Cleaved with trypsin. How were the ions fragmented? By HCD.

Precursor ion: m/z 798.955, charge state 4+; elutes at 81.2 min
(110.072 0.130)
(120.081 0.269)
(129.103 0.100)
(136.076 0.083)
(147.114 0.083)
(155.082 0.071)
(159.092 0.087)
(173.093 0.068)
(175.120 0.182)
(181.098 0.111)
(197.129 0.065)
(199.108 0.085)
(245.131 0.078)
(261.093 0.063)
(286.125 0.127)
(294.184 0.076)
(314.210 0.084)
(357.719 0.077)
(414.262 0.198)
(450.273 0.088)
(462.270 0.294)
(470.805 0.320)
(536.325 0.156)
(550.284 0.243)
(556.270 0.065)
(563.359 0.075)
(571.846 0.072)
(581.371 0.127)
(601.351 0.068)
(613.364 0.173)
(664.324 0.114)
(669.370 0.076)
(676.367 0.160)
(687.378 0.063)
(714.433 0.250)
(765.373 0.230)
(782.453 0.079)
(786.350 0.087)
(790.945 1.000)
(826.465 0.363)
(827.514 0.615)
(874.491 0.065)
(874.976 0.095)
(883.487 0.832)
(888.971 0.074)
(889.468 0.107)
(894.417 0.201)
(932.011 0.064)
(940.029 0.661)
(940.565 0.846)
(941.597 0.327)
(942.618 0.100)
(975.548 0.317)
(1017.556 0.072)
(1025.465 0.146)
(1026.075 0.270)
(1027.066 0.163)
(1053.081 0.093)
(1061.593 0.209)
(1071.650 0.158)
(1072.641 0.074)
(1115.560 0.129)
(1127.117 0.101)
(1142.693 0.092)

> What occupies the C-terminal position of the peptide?
R, that is, arginine.

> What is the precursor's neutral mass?
From (m/z − 1.00728) × 4 we get 3191.791 Da.

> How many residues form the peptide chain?
The peptide is 29 residues long.

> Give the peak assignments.
175.120 -> y1 +R; 462.270 -> y4 +SLS; 676.367 -> y6 +VD; 790.945 -> y14^2; 826.465 -> y15^2 +A; 883.487 -> y16^2 +N; 940.029 -> y17^2 +L; 975.548 -> y18^2 +A; 1026.075 -> y19^2 +T; 1061.593 -> y20^2 +A; 1127.117 -> y21^2 +M; 601.351 -> b5; 714.433 -> b6 +L; 357.719 -> b6^2; 827.514 -> b7 +L; 414.262 -> b7^2; 470.805 -> b8^2 +L; 1071.650 -> b9 +M; 536.325 -> b9^2; 1142.693 -> b10 +A; 571.846 -> b10^2; 874.491 -> y16-H2O^2; 874.976 -> y16-NH3^2; 1017.556 -> y19-NH3^2; 1053.081 -> y20-NH3^2; 613.364 -> b11-H2O^2; 155.082 -> AT-H2O internal; 173.093 -> AT internal; 181.098 -> PT-H2O internal; 197.129 -> PV internal; 199.108 -> PT internal; 245.131 -> LM internal; 314.210 -> TVL internal; 120.081 -> imm(F)

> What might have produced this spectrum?
FRPTVLLLMATALNAPVLRPQVDVDSLSR
Certainty: 0.99
Probably mixed in: VGLPTIPSTIEEEMETNPFMR (3+, m/z 797.73): 550.284 -> y4; 581.371 -> b6; 664.324 -> y5; 765.373 -> y6; 894.417 -> y7; 1025.465 -> y8